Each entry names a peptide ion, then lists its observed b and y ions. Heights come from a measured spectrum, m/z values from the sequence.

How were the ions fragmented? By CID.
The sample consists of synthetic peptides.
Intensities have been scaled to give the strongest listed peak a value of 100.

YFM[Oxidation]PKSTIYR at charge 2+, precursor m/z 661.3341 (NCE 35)
311.139	8	b2
338.182	2	y2
384.224	3	y6(2+)
432.751	4	y7(2+)
451.266	1	y3
458.174	22	b3
506.268	41	y8(2+)
552.314	4	y4
579.802	7	y9(2+)
639.346	18	y5
767.441	3	y6
770.354	1	b6
864.494	100	y7
984.486	1	b8
1011.529	7	y8
1147.549	2	b9

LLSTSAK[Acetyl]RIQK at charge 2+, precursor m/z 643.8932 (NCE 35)
227.175	12	b2
275.171	10	y2
314.207	7	b3
372.219	2	b7(2+)
388.255	6	y3
393.253	4	y6(2+)
415.255	7	b4
436.769	13	y7(2+)
450.269	3	b8(2+)
487.293	31	y8(2+)
502.287	5	b5
506.811	6	b9(2+)
530.809	100	y9(2+)
544.357	29	y4
570.840	16	b10(2+)
573.324	8	b6
587.351	44	y10(2+)
714.462	26	y5
743.430	2	b7
785.499	28	y6
872.531	27	y7
899.531	15	b8
973.579	14	y8
1012.615	41	b9
1060.611	44	y9
1140.674	56	b10
1173.695	2	y10

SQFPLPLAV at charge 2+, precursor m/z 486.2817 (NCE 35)
189.123	11	y2
216.098	10	b2
302.207	2	y3
363.166	26	b3
399.260	100	y4
512.344	2	y5
573.303	99	b5
609.397	23	y6
670.356	7	b6
756.465	8	y7
783.440	25	b7
854.477	31	b8

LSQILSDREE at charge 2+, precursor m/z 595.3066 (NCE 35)
201.123	2	b2
277.103	3	y2
318.135	1	y5(2+)
329.182	20	b3
374.677	3	y6(2+)
431.219	2	y7(2+)
433.204	11	y3
442.266	33	b4
457.259	3	b8(2+)
495.249	22	y8(2+)
521.780	25	b9(2+)
538.765	21	y9(2+)
548.231	28	y4
555.350	41	b5
635.263	100	y5
642.382	8	b6
748.347	87	y6
757.409	6	b7
861.431	35	y7
913.510	16	b8
989.490	7	y8
1042.553	13	b9
1076.522	3	y9

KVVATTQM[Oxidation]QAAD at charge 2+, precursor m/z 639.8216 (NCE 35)
205.082	5	y2
228.171	10	b2
276.119	4	y3
327.239	18	b3
398.276	32	b4
404.178	6	y4
499.324	24	b5
502.266	10	b9(2+)
537.784	34	b10(2+)
551.213	28	y5
573.303	100	b11(2+)
600.372	17	b6
679.272	15	y6
728.430	21	b7
780.319	40	y7
875.466	15	b8
881.367	57	y8
952.404	12	y9
1003.524	17	b9
1051.472	27	y10
1074.561	16	b10

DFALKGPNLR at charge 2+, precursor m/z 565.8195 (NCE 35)
175.119	2	y1
263.103	25	b2
334.140	52	b3
342.711	6	y6(2+)
399.253	7	y7(2+)
402.246	2	y3
434.772	17	y8(2+)
447.224	12	b4
499.299	13	y4
508.306	44	y9(2+)
556.320	100	y5
632.340	4	b6
684.415	43	y6
797.499	12	y7
868.536	5	y8

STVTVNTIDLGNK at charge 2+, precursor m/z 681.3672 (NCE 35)
261.156	4	y2
288.155	7	b3
318.177	17	y3
389.203	13	b4
431.261	17	y4
437.735	2	y8(2+)
487.269	4	y9(2+)
488.271	17	b5
537.793	9	y10(2+)
546.288	41	y5
587.327	37	y11(2+)
602.314	22	b6
637.851	24	y12(2+)
659.372	98	y6
703.362	15	b7
760.420	26	y7
816.446	7	b8
874.463	100	y8
931.473	11	b9
973.531	26	y9
1044.557	15	b10
1074.579	50	y10
1101.579	9	b11
1173.647	9	y11
1215.622	11	b12

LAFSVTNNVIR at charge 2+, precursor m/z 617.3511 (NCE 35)
175.119	2	y1
185.128	2	b2
288.203	13	y2
332.197	5	b3
387.271	10	y3
408.240	2	y7(2+)
419.229	6	b4
501.314	14	y4
518.297	15	b5
525.291	76	y9(2+)
560.809	5	y10(2+)
716.405	100	y6
733.388	3	b7
815.473	23	y7
847.431	2	b8
902.505	29	y8
946.499	6	b9
1049.574	13	y9
1059.583	7	b10
1120.611	1	y10

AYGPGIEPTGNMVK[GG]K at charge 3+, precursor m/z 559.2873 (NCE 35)
235.108	7	b2
292.129	4	b3
389.182	2	b4
395.716	1	y6(2+)
446.203	2	b5
488.319	13	y3
494.766	7	y8(2+)
615.829	1	y10(2+)
619.360	1	y4
688.330	2	b7
692.866	13	y12(2+)
721.377	100	y13(2+)
790.424	1	y6
802.909	3	y14(2+)

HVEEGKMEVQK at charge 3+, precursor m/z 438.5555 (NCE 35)
147.113	7	y1
237.135	25	b2
275.171	3	y2
317.665	7	y5(2+)
340.672	2	b6(2+)
366.177	8	b3
374.240	13	y3
381.713	5	y6(2+)
406.192	8	b7(2+)
410.223	100	y7(2+)
470.713	9	b8(2+)
474.745	11	y8(2+)
495.220	47	b4
503.282	19	y4
520.247	15	b9(2+)
539.266	13	y9(2+)
552.241	15	b5
584.277	14	b10(2+)
588.800	21	y10(2+)
634.323	41	y5
680.336	12	b6
819.439	1	y7

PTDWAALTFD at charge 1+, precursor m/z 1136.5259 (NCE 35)
500.214	8	b4
566.282	2	y5
571.251	23	b5
637.319	3	y6
642.288	40	b6
755.372	100	b7
823.398	6	y7
856.420	74	b8
1003.488	63	b9